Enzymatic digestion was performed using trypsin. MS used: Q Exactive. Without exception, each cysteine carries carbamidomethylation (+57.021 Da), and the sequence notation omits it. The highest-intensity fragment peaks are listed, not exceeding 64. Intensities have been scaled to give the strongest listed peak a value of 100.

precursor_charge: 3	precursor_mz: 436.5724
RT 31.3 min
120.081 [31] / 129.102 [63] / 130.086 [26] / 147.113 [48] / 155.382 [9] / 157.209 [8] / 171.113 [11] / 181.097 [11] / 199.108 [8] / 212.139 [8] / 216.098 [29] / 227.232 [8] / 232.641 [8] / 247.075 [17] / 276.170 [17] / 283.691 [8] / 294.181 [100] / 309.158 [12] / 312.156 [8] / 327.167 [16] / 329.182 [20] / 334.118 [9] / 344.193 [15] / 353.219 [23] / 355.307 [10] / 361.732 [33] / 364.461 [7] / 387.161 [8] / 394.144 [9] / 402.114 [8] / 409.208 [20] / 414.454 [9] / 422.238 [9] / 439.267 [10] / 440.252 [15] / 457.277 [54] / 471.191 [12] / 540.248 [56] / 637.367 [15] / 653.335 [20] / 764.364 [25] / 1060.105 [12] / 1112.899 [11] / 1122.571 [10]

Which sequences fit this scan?
KSQLPTIMDFK
Confidence: 99%

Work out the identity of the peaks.
147.113: y1; 294.181: y2; 409.208: y3; 540.248: y4; 653.335: y5; 327.167: y5^2; 344.193: b3; 457.277: b4; 129.102: y1-18; 130.086: y1-17; 276.170: y2-18; 199.108: b2-17; 439.267: b4-18; 440.252: b4-17; 637.367: b6-18; 216.098: SQ internal; 247.075: MD internal; 329.182: SQL internal; 394.144: MDF internal; 120.081: Imm-F

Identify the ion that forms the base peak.
That's y2 at m/z 294.181, in other words the last 2 residues (FK), charge 1+.